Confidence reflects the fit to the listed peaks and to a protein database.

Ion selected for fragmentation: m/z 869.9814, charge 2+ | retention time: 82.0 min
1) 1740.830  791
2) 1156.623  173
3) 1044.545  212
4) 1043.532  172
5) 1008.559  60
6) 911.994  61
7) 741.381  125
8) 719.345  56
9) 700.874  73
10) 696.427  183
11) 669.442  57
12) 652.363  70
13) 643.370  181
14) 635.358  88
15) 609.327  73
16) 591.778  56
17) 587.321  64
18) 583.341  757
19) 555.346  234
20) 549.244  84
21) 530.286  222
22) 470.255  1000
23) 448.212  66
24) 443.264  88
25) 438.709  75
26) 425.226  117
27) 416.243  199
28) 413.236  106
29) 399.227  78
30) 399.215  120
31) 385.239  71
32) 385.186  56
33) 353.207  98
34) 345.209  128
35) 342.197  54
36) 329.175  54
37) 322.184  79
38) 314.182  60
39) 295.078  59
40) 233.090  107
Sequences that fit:
1. GIIDAILN[Deamidated]GDILNAPTK [90%]
Elemental formula: C77H131N19O26 | Error: -1.7 ppm | Matched intensity: 56% | Bond coverage: 8 of 16 | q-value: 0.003 | Observed mass: 1737.948 Da
Peak annotations: 342.197: internal IID | 345.209: y3 | 399.227: b4 | 413.236: internal IIDA | 416.243: y4 | 470.255: b5 | 530.286: y5 | 555.346: a6 | 583.341: b6 | 635.358: y12++ | 643.370: y6 | 696.427: b7 | 1043.532: y10 | 1156.623: y11

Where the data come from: Cleavage enzyme: trypsin.